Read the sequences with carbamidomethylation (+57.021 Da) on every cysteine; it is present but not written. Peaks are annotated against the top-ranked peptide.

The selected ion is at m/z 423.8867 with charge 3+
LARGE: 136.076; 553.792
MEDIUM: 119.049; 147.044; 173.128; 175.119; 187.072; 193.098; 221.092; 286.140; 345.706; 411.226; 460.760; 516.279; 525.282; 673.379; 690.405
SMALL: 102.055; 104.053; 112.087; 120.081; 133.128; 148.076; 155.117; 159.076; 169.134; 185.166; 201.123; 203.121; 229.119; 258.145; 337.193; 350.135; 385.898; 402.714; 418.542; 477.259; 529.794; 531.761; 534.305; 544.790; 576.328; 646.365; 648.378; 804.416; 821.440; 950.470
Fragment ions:
- 175.119: y1 +R
- 690.405: y5
- 345.706: y5^2+
- 821.440: y6 +M
- 411.226: y6^2+
- 460.760: y7^2+ +V
- 525.282: y8^2+ +E
- 553.792: y9^2+ +G
- 221.092: b2 +YG
- 350.135: b3 +E
- 477.259: y3-17
- 576.328: y4-17
- 673.379: y5-17
- 337.193: y5-17^2+
- 804.416: y6-17
- 402.714: y6-17^2+
- 516.279: y8-18^2+
- 544.790: y9-18^2+
- 193.098: a2
- 159.076: internal GE-28
- 187.072: internal GE
- 201.123: internal EV-28
- 229.119: internal EV
- 286.140: internal GEV
- 102.055: immonium E
- 104.053: immonium M
- 112.087: immonium R-17
- 136.076: immonium Y
Best candidate: YGEVMPVYRR, probability 0.99
Modifications: none
Formula: C57H88N16O15S
Calculated mass: 1268.6336 Da
Precursor mass error: +3.7 ppm
Intensity explained: 84%
Backbone bonds with an ion: 6 of 9
Protein: Protein TMED8 (TMED8, Q6PL24)
Measured neutral mass: 1268.638 Da
Order not fixed by the main ion series: P6-R9

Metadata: The sample was obtained from Homo sapiens. Recorded for this sample: extract: whole proteome; method: triplex SILAC (light/medium/heavy), basic reversed-phase fractionation, Q Exactive; silac mix: light DMSO, medium lenalidomide 1 uM, heavy lenalidomide 10 uM; fraction: 03. For digestion, trypsin was used. Frag. method: HCD.